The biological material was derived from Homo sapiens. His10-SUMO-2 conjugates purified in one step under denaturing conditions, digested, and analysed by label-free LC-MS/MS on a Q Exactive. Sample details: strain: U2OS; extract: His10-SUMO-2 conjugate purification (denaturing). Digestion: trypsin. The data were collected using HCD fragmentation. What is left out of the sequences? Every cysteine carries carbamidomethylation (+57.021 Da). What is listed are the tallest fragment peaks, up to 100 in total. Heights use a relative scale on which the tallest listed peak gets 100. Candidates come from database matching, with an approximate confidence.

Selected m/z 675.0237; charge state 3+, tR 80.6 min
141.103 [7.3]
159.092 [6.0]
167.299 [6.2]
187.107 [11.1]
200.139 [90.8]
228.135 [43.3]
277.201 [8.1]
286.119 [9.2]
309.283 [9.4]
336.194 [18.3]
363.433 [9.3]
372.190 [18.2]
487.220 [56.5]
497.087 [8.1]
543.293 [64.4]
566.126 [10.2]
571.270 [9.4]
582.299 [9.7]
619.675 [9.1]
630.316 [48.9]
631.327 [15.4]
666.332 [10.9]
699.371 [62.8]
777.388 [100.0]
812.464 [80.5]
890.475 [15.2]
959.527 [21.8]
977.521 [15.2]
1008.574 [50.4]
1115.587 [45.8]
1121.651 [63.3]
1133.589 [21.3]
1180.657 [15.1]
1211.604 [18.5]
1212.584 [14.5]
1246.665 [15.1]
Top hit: DSVRQIIFSSLFSPQGNK (fairly confident)
Modifications: none | Chemical formula: C90H143N25O28 | Monoisotopic mass: 2022.0534 Da | Intensity explained: 51% | Backbone bonds with an ion: 8 of 17 | Protein: Integrator complex subunit 15 (INTS15, Q96N11) | Neutral mass: 2022.049 Da | Order not shown by the fragments: D1-I6, P14-K18
Annotated peaks: int(SV) = 187.107; y5 = 543.293; y6 = 630.316; b6 = 699.371; y7 = 777.388; b7 = 812.464; y8 = 890.475; b8 = 959.527; y9 = 977.521; b10-H2O = 1115.587; b10 = 1133.589; y11 = 1211.604; b11 = 1246.665